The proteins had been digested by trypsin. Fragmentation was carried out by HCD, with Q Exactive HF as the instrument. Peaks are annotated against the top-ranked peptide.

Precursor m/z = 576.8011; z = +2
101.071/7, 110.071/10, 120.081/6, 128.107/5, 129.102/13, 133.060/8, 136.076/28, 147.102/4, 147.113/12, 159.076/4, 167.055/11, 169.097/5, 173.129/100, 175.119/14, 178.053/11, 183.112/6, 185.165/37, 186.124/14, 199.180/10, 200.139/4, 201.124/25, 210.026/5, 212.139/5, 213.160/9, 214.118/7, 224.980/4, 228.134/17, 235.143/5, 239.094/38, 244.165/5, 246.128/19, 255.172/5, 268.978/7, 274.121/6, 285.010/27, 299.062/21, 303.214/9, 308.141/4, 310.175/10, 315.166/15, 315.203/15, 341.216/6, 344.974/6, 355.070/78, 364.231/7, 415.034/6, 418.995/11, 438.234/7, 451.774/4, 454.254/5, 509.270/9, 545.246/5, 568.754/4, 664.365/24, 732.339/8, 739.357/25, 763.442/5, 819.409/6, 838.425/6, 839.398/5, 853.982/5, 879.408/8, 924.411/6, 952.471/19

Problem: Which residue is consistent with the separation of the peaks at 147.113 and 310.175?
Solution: A difference of 163.062 is observed; it matches tyrosine (Y), residue mass 163.063.

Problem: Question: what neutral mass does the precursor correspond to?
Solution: Evaluating 2 × (m/z − 1.00728) gives 1151.588 Da.

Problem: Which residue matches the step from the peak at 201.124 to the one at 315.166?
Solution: The distance between the peaks is 114.042, which fits the residue mass of asparagine (N), 114.043.

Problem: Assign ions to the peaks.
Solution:
129.102	y1-H2O
136.076	Y immonium
147.113	y1
173.129	a2
183.112	b2-H2O
201.124	b2
310.175	y2
315.166	b3
438.234	y4
509.270	y5
739.357	y7
838.425	y8
952.471	y9

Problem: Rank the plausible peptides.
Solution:
1) SINVTEAGAYK, probability 99%

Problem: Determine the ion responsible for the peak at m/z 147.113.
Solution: m/z 147.113 is labelled y1, which refers to the last residue (K), charge 1+.

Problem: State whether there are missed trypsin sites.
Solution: Zero missed sites.

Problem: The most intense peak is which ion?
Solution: Peak at m/z 173.129, assigned a2: the first 2 residues (SI), charge 1+, minus CO.

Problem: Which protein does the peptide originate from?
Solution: Nephrocystin 3-like N-terminal domain-containing protein (CHLRE_12g512750v5, A0A2K3D2H6), residues 658 to 668.